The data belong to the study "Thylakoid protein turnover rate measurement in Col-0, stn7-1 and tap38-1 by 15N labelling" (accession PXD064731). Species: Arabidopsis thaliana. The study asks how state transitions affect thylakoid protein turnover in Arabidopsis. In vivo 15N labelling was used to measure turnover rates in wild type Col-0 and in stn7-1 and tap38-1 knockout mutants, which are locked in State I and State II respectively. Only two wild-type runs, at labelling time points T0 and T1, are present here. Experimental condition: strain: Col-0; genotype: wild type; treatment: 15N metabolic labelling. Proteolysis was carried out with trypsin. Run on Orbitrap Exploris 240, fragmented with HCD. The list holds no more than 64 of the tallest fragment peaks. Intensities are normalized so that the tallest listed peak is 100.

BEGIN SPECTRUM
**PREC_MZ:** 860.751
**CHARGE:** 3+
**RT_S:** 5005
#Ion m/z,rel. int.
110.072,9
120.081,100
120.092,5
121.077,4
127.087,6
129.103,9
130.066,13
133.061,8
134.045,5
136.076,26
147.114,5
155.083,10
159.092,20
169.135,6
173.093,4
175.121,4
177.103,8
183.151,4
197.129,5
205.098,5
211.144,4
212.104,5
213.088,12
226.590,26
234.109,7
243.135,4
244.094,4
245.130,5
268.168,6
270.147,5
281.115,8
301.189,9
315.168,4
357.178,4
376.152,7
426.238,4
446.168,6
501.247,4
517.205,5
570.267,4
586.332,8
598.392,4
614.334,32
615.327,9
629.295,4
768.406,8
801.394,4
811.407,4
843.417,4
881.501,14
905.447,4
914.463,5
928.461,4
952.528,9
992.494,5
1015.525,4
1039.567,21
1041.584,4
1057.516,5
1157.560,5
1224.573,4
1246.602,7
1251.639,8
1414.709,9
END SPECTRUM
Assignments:
m/z 134.045: y1 +D
m/z 281.115: y2 +F
m/z 315.168: b3 +KGE
m/z 501.247: b4 +W
m/z 614.334: b5 +L
m/z 768.406: b7 +PG
m/z 881.501: b8 +L
m/z 952.528: b9 +A
m/z 1039.567: b10 +S
m/z 1251.639: b12 +PD
m/z 1414.709: b13 +Y
m/z 127.087: int. PG-CO
m/z 155.083: int. PG
m/z 177.103: int. GF-CO
m/z 183.151: int. LP-CO
m/z 205.098: int. GF
m/z 211.144: int. LP
m/z 213.088: int. PD
m/z 244.094: int. AGD
m/z 268.168: int. LPG
m/z 357.178: int. LAGD
m/z 376.152: int. PDY
m/z 426.238: int. PGLAS
m/z 120.081: imm F
m/z 136.076: imm Y
m/z 159.092: imm W
Rank 1: KGEWLPGLASPDYLTGSLAGDNGFD (secure)
Monoisotopic mass: 2579.2180 Da; Matched intensity: 60%; Backbone bonds with an ion: 11 of 24; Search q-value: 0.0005; Protein: Chlorophyll a-b binding protein 4, chloroplastic (LHCA4, P27521); Organism: Arabidopsis thaliana; Precursor neutral mass: 2579.231 Da; Specificity: one end was not made by the enzyme